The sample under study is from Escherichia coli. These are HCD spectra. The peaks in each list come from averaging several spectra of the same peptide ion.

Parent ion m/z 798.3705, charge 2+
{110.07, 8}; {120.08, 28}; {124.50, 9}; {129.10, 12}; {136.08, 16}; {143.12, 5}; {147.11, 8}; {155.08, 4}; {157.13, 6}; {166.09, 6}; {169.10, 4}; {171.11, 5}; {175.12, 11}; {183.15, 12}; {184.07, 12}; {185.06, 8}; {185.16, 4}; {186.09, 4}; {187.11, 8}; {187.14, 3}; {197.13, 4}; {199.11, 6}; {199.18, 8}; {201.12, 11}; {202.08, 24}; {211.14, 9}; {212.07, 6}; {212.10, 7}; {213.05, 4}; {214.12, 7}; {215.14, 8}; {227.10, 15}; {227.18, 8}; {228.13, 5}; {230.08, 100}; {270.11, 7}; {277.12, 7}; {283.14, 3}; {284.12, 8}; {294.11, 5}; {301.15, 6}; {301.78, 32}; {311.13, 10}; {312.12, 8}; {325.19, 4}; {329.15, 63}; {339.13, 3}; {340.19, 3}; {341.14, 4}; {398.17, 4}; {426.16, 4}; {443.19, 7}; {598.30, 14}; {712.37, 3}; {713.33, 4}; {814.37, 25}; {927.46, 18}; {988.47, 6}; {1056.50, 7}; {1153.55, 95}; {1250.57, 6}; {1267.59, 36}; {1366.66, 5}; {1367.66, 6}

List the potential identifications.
{"NDVNPEITDRFEF": "very high"}

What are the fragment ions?
- 120.08: immonium F
- 166.09: y1
- 187.14: int(IT-CO)
- 197.13: int(IT-H2O)
- 199.11: int(PE-CO)
- 202.08: a2
- 212.07: b2-H2O
- 212.10: int(NP)
- 213.05: b2-NH3
- 214.12: int(VN)
- 215.14: int(IT)
- 227.10: int(PE)
- 230.08: b2
- 277.12: y2-H2O
- 301.15: a3
- 311.13: b3-H2O
- 312.12: b3-NH3
- 329.15: b3
- 340.19: int(PEI)
- 341.14: int(NPE)
- 426.16: b4-NH3
- 443.19: b4
- 598.30: y4
- 712.37: int(PEITDR)
- 713.33: y5
- 814.37: y6
- 927.46: y7
- 1056.50: y8
- 1153.55: y9
- 1250.57: y10-NH3
- 1267.59: y10
- 1366.66: y11
- 1367.66: y11 iso1